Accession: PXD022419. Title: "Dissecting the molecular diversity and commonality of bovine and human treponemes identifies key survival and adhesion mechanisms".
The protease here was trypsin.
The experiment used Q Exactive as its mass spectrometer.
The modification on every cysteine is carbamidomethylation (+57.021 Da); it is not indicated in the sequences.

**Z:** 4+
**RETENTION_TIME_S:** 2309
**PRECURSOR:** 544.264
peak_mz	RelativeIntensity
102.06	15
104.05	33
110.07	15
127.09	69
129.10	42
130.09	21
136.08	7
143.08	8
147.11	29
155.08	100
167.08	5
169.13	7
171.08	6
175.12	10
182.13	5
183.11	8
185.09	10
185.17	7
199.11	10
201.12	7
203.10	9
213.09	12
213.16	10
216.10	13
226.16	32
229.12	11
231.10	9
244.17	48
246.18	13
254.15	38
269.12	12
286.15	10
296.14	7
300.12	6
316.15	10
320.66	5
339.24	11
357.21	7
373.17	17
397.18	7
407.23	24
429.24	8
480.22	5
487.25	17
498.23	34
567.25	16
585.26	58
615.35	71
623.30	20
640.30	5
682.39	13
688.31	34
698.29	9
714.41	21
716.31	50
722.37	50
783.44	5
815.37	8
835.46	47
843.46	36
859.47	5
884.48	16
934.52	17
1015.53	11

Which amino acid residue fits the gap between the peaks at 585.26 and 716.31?
Delta = 131.05; match: methionine (M) (residue mass 131.04).

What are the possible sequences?
1) ERPDSMVNTEMTTGHIEVK | almost certain, 99%

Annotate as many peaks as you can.
a1+: 102.06
immonium M: 104.05
immonium H: 110.07
y1-H2O+: 129.10
y1-NH3+: 130.09
y1+: 147.11
y2+: 246.18
b2-NH3+: 269.12
b2+: 286.15
TGH internal: 296.14
PDS internal: 300.12
y3-H2O+: 357.21
TTGH internal: 397.18
b4-H2O+: 480.22
b4+: 498.23
b5-H2O+: 567.25
b5+: 585.26
y11++: 623.30
y6+: 682.39
a6+: 688.31
b6-H2O+: 698.29
b6+: 716.31
y7+: 783.44
b7+: 815.37
y8+: 884.48
y9+: 1015.53
Further peaks fit a co-eluting peptide: GPVIVTDYPK (2+, m/z 544.80): b2+ 155.08, y2+ 244.17, b3+ 254.15, y3+ 407.23, y6+ 722.37, y7+ 835.46, y8+ 934.52